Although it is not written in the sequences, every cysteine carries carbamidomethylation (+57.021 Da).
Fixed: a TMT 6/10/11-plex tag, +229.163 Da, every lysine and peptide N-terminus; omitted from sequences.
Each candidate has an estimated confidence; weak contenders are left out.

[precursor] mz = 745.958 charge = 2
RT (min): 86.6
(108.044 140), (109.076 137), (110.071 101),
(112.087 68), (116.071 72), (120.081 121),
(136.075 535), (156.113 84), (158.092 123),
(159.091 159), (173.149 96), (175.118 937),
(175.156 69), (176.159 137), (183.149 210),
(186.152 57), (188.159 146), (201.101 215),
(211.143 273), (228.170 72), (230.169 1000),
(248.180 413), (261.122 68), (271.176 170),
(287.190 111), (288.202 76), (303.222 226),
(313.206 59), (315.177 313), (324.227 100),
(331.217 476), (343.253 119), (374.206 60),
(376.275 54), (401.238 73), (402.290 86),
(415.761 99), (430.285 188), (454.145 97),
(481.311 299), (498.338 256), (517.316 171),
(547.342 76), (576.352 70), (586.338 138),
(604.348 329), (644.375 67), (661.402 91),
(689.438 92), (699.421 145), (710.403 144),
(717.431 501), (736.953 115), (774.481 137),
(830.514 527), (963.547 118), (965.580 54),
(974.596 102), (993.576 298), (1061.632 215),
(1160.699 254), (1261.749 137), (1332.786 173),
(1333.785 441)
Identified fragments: 175.118: y1 +R; 288.202: y2 +L; 498.338: y4 +PL; 661.402: y5 +Y; 774.481: y6 +L; 974.596: y8 +SI; 1061.632: y9 +S; 1160.699: y10 +V; 331.217: b1 +T; 430.285: b2 +V; 517.316: b3 +S; 604.348: b4 +S; 717.431: b5 +I; 830.514: b6 +L; 993.576: b7 +Y; 158.092: y1-NH3; 271.176: y2-NH3; 481.311: y4-NH3; 644.375: y5-NH3; 586.338: b4-H2O; 699.421: b5-H2O; 303.222: a1; 402.290: a2; 576.352: a4; 689.438: a5; 965.580: a7; 736.953: precursor-H2O(2+); 183.149: int PL-CO; 211.143: int PL; 261.122: int YP; 324.227: int PLL; 374.206: int LYP; 401.238: int SSIL; 112.087: imm(R-NH3); 136.075: imm(Y); 230.169: cleaved tag
Peptide call: TVSSILYPLLR
Chance of being right: 99%
Alternative assignments: none close
Elemental formula: C67[13C]4H120N15[15N]O18
Monoisotopic mass: 1489.9071 Da
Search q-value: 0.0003
Species: Mus musculus

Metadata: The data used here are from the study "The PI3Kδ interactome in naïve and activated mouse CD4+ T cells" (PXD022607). Sample: Mus musculus. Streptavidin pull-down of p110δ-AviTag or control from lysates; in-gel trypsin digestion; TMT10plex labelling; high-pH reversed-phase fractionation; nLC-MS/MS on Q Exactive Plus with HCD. The protease here was trypsin. Instrument: Q Exactive Plus; fragmentation: HCD.